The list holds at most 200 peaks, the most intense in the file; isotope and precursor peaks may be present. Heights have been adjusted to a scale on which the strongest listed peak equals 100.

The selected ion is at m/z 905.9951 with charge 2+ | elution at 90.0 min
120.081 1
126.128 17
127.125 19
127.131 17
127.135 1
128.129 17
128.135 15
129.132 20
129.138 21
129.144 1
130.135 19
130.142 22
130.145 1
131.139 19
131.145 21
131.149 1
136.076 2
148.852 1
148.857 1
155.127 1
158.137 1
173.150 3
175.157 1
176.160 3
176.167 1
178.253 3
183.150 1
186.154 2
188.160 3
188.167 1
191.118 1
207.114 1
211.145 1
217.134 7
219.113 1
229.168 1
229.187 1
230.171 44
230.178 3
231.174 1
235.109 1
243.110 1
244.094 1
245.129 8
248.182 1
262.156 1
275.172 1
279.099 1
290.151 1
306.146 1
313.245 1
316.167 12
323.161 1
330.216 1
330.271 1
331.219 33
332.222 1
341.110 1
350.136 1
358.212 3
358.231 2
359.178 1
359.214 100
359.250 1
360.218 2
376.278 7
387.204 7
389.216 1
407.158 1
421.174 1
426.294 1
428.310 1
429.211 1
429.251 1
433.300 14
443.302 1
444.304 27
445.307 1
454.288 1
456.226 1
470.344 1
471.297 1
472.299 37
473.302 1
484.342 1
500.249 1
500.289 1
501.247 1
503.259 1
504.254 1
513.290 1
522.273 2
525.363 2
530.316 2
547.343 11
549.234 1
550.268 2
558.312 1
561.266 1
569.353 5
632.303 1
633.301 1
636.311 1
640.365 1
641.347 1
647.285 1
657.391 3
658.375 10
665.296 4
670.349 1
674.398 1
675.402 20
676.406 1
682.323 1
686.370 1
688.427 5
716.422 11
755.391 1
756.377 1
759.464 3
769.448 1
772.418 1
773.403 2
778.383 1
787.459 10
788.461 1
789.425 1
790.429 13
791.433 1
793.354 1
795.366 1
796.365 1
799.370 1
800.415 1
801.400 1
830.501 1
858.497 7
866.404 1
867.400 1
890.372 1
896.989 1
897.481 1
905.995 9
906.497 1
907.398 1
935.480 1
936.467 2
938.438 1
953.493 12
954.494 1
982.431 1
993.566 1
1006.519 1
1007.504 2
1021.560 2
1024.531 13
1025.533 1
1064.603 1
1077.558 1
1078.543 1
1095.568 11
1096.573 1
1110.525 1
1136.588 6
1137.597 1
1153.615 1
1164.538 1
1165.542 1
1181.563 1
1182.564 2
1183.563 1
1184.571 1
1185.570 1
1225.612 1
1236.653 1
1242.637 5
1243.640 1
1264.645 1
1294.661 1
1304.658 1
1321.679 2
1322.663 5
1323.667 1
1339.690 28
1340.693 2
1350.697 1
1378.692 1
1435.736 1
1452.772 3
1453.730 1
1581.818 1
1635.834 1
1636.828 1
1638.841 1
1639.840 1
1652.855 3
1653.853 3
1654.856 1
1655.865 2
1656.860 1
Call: (tmt)-EIPFAAYDQNGK(tmt)
Confidence: 99%
Lower-ranked matches: none
Modifications: a TMT 6/10/11-plex tag on the N-terminus and a TMT 6/10/11-plex tag on K12
Chemical formula: C77[13C]8H129N17[15N]2O24
Calculated mass: 1809.9667 Da
Precursor error: +4.9 ppm
Share of listed intensity explained: 90%
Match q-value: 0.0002
Protein: Putative cell wall binding repeat 2-containing protein (Dhaf_4483, B8FWI6)
Position in protein: 645-656
Organism: Desulfitobacterium hafniense
Precursor neutral mass: 1809.976 Da
Fragment ions:
- 359.21: b1
- 230.17: cleaved tag
- 472.30: b2
- 331.22: a1
- 1339.69: y10
- 444.30: a2
- 130.14: reporter ion
- 131.15: reporter ion
- 129.14: reporter ion
- 129.13: reporter ion
- 675.40: y4
- 131.14: reporter ion
- 127.13: reporter ion
- 130.14: reporter ion
- 128.13: reporter ion
- 126.13: reporter ion
- 127.13: reporter ion
- 128.14: reporter ion
- 433.30: y2
- 1024.53: y7
- 790.43: y5
- 953.49: y6
- 316.17: internal PFA
- 547.34: y3
- 716.42: b4
- 1095.57: y8
- 787.46: b5
- 658.38: y4-NH3
- 906.00: parent 2+
- 245.13: internal PF
- 217.13: internal PF-CO
- 858.50: b6
- 387.20: internal PFAA
- 376.28: y1
- 1136.59: b8
- 1322.66: y10-NH3
- 688.43: a4
- 1242.64: y9
- 569.35: b3
- 665.30: internal PFAAYD
- 759.46: a5
- 1452.77: y11
- 358.21: internal IPF
- 657.39: y4-H2O
- 773.40: y5-NH3
- 1321.68: y10-H2O
- 1340.69: y10 isotope
- 1021.56: b7
- 550.27: internal PFAAY
- 530.32: y3-NH3
- 136.08: imm. Y
- 1007.50: y7-NH3
- 360.22: b1 isotope
- 936.47: y6-NH3
- 1078.54: y8-NH3
- 1264.65: b9
- 219.11: internal FA
- 279.10: internal YD
- 1378.69: b10
- 211.15: internal IP
- 421.17: internal AAYD
- 120.08: imm. F
- 290.15: internal FAA
- 830.50: a6
- 1025.53: y7 isotope
- 473.30: b2 isotope
- 454.29: b2-H2O
- 772.42: y5-H2O
- 1006.52: y7-H2O
- 896.99: parent-H2O 2+
- 429.25: internal IPFA
- 993.57: a7
- 207.11: internal AY-CO
- 359.25: y1-NH3
- 407.16: internal YDQ
- 788.46: b5 isotope
- 1077.56: y8-H2O
- 670.35: y10 2+
- 235.11: internal AY
- 350.14: internal AYD
- 131.15: reporter ion
- 231.17: cleaved tag isotope
- 954.49: y6 isotope
- 935.48: y6-H2O
- 1323.67: y10-NH3 isotope
- 183.15: internal IP-CO
- 1137.60: b8 isotope
- 191.12: internal FA-CO
- 244.09: internal DQ
- 445.31: a2 isotope
- 906.50: parent 2+ isotope
- 332.22: a1 isotope
- 676.41: y4 isotope
- 130.15: reporter ion
- 1225.61: y9-NH3
- 1096.57: y8 isotope
- 504.25: y7-NH3 2+
- 306.15: internal AAY
- 791.43: y5 isotope
- 129.14: reporter ion
- 1243.64: y9 isotope
- 769.45: b5-H2O
- 243.11: internal QN
- 1350.70: a10
- 127.14: reporter ion
- 1236.65: a9

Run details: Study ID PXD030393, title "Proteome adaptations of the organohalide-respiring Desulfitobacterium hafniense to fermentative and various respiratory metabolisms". Derived from Desulfitobacterium hafniense DCB-2. Proteolysis: trypsin. Instrument: Orbitrap Fusion Lumos; fragmentation: HCD.